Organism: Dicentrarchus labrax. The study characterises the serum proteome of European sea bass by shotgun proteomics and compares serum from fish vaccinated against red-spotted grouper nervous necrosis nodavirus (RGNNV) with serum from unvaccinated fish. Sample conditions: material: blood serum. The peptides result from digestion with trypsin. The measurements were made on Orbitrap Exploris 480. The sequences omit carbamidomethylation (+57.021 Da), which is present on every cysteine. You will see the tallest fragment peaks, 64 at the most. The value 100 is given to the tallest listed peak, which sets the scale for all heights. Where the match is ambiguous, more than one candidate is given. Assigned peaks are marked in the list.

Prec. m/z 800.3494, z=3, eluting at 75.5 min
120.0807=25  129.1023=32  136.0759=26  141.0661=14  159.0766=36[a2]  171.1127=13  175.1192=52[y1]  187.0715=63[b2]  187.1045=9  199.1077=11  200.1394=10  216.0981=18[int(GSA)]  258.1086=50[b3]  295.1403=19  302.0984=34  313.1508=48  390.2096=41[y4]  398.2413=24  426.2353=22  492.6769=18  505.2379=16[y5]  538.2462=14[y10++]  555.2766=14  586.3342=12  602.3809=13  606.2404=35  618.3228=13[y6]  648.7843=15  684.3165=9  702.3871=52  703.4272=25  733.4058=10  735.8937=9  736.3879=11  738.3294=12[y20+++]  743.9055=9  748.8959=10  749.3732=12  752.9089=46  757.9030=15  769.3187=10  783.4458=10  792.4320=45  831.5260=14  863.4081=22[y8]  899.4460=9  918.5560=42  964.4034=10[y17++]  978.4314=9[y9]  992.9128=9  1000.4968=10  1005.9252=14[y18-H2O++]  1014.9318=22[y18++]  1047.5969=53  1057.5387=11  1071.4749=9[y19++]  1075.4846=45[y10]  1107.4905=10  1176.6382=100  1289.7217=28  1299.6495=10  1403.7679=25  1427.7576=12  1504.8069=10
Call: GEALTEETDVQLPDNMIDGSAR and a calcium ion in place of two protons (+37.947 Da), position not fixed by the fragments (0.90)